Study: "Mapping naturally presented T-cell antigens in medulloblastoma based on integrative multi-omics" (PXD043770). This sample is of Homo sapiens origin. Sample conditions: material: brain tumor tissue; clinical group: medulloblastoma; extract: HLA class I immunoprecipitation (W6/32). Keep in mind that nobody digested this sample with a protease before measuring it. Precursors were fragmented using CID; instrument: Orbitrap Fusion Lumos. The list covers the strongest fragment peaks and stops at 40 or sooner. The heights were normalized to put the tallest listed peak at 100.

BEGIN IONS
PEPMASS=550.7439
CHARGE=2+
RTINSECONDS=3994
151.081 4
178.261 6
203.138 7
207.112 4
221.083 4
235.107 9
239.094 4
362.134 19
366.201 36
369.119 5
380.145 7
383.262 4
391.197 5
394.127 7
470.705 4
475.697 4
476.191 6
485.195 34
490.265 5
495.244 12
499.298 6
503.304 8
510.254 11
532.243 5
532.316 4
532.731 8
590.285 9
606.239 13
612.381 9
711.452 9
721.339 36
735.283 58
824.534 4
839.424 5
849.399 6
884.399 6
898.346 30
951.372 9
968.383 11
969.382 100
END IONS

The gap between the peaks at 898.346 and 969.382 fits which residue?
Measured gap 71.036 versus residue mass 71.037: a match to alanine (A).

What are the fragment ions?
203.138 is y2, 207.112 is internal YA-CO, 235.107 is internal YA, 362.134 is b3-H2O, 366.201 is y3, 380.145 is b3, 495.244 is y4, 606.239 is b5, 721.339 is y6, 735.283 is b6, 884.399 is y7, 898.346 is b7, 951.372 is b8-H2O, 969.382 is b8

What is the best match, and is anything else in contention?
#1 DTYPEEYAL - 99%
Probable second peptide in the scan: NYLVLPNRI (2+, m/z 551.32): 391.197 is b3, 490.265 is b4, 499.298 is y4, 612.381 is y5, 711.452 is y6, 824.534 is y7